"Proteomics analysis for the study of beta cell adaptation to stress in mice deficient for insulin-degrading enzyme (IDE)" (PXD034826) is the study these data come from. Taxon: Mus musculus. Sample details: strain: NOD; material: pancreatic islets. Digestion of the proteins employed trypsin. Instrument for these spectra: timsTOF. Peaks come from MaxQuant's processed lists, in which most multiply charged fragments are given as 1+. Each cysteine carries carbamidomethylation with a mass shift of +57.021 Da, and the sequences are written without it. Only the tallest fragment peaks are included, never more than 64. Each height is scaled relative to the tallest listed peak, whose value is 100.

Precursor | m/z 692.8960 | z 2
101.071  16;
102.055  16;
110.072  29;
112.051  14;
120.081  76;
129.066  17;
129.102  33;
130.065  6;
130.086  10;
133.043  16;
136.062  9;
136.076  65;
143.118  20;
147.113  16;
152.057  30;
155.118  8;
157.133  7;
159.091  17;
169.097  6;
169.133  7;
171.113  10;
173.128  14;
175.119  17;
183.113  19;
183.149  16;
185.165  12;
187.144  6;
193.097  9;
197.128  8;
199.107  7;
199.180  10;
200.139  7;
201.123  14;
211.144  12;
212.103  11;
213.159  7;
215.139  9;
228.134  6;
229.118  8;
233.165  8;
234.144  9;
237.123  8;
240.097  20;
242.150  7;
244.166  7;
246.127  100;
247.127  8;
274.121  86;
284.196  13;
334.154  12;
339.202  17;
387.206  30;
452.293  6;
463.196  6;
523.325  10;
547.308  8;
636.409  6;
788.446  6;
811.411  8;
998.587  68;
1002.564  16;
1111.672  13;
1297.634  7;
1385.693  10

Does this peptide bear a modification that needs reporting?
No, none.

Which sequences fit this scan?
- CLLPLQLALESK (confidence 99%)

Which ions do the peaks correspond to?
imm(Q) (101.071), imm(E) (102.055), y1-H2O (129.102), y1-NH3 (130.086), a1 (133.043), y1 (147.113), y2 (234.144), a2 (246.127), b2 (274.121), internal-PLQ (339.202), b3 (387.206), internal-PLQLA (523.325), y5 (547.308), internal-PLQLAL (636.409), y7 (788.446), y9 (998.587), y10 (1111.672)

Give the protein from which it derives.
Brefeldin A-inhibited guanine nucleotide-exchange protein 3 (Arfgef3, Q3UGY8), residues 49 to 60.

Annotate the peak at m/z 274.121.
Identity of m/z 274.121: b2 - the first 2 residues (CL), charge 1+.